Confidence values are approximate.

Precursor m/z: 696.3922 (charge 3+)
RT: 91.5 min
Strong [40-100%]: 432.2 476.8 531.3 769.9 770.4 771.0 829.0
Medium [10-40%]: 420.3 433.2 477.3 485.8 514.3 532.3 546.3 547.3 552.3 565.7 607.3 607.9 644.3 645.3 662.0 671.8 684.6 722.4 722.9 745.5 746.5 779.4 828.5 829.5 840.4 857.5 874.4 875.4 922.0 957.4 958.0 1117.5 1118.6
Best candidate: (tmtpro)-AVAPLTIGDAETLVDAAR
Confidence: confident
Mods: a TMTpro tag on the N-terminus
Error: -2.3 ppm
Cleavages seen: 10 of 17
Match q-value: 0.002
Protein match: PduO (KY5_4025c, A0A291QC52)
Location: 6-23
Protein's organism: Streptomyces formicae
Interpreted peaks:
mz,ion
432.2,y4
433.2,y4 M+1
514.3,y5-NH3 or b8++
531.3,y5
532.3,y5 M+1
546.3,b3
644.3,y6
645.3,y6 M+1
671.8,b11++
722.4,b12++
745.5,y7
746.5,y7 M+1
769.9,b13-H2O++
779.4,b13++
829.0,b14++
857.5,b6
874.4,y8
875.4,y8 M+1
922.0,b16++
957.4,b17++
1117.5,y11

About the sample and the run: Sample organism: Streptomyces formicae. Recorded for this sample: material: whole-cell biomass; medium: SFM agar; time: 5 days growth. Peptides were generated by digestion with trypsin. Run on Orbitrap Eclipse, fragmented with CID. Fragment m/z values are accurate only to about 0.5.